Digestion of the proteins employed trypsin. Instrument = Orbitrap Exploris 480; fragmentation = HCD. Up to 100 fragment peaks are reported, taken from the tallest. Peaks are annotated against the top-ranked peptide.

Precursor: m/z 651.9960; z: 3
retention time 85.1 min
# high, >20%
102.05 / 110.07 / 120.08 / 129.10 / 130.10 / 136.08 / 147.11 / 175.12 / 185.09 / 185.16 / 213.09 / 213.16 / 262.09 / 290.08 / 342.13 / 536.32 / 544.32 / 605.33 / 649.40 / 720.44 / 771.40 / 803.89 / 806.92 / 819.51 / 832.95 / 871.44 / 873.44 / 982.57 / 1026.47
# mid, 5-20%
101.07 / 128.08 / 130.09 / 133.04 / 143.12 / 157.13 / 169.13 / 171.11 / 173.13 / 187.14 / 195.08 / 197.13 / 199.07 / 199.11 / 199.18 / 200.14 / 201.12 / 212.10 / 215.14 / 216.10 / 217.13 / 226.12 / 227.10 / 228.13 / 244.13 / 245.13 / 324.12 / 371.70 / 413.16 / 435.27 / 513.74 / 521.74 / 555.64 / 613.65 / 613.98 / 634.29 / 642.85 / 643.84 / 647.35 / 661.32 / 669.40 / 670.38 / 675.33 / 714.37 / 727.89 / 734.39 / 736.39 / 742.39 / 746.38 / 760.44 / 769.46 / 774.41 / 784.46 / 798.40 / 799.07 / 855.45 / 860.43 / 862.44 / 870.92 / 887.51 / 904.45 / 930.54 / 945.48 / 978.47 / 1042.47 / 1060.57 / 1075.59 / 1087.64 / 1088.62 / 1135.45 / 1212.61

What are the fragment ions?
102.05 [imm(E)]; 120.08 [imm(F)]; 136.08 [imm(Y)]; 175.12 [y1]; 185.09 [a2]; 195.08 [b2-18]; 213.09 [b2]; 324.12 [b3-18]; 342.13 [b3]; 413.16 [b4]; 435.27 [y3]; 536.32 [y4]; 613.65 [y16^3]; 613.98 [y16^3 M+1]; 649.40 [y5]; 670.38 [y11^2]; 720.44 [y6]; 727.89 [y12^2]; 771.40 [y13^2]; 806.92 [y14^2]; 819.51 [y7]; 862.44 [y15-18^2]; 871.44 [y15^2]; 982.57 [y8]; 1135.45 [b10]

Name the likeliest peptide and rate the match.
DPEASDNDKYVALTFLR (0.90)